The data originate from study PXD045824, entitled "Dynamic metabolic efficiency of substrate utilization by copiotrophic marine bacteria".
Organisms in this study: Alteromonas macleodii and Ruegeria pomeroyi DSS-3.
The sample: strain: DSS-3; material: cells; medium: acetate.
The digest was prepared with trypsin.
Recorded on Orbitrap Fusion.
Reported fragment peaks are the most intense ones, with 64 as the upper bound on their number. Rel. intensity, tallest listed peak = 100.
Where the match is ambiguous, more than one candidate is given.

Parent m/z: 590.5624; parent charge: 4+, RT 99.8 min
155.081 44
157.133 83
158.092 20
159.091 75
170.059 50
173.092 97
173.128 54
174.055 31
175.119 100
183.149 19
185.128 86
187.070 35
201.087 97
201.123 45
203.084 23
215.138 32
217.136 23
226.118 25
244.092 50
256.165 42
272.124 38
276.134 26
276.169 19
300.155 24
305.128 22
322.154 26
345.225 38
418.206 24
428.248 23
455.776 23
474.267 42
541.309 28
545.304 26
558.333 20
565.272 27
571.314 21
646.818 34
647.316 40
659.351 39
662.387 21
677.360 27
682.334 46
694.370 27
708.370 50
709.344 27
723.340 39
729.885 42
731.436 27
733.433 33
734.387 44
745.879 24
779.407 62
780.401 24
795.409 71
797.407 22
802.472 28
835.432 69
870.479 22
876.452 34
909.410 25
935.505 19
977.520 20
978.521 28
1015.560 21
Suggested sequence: AEALALKDALAN[Deamidated]GSYHAFTGPLK 0.80
Explained peaks: a2 173.092; b2 201.087; b3 272.124; y12²⁺ 646.818; y12²⁺ M+1 647.316; y6 662.387; y13²⁺ 682.334; y8 870.479